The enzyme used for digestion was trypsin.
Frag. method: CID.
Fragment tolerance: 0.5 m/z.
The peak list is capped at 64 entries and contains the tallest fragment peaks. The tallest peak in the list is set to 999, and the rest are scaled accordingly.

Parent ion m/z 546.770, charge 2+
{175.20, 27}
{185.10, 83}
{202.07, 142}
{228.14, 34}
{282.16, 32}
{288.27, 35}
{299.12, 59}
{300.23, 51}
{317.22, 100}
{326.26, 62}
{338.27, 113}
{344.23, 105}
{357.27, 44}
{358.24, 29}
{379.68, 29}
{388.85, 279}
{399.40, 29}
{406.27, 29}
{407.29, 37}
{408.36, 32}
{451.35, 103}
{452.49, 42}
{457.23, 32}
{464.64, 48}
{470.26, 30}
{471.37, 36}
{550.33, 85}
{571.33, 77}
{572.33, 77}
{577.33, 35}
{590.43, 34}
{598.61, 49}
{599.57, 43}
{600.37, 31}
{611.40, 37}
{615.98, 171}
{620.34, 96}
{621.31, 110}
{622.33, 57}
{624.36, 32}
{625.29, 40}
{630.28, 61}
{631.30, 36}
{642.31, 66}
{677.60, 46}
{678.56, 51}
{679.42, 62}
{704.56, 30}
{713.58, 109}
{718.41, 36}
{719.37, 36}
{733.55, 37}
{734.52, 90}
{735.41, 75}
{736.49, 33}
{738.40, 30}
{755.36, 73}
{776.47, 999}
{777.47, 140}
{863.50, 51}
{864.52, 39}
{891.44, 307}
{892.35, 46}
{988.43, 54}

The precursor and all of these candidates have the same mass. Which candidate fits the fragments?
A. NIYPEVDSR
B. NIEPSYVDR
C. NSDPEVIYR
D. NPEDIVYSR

Best fit: C

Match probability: 0.99
Interpreted peaks: 776.47 y6 | 891.44 y7 | 388.85 y6²⁺ | 202.07 b2 | 777.47 y6 M+1 | 338.27 y2 | 451.35 y3 | 317.22 b3 | 550.33 y4 | 185.10 b2-NH3 | 755.36 b7 | 642.31 b6 | 679.42 y5 | 299.12 b3-H2O | 892.35 y7 M+1 | 452.49 y3 M+1 | 625.29 b6-NH3 | 624.36 b6-H2O | 738.40 b7-NH3 | 175.20 y1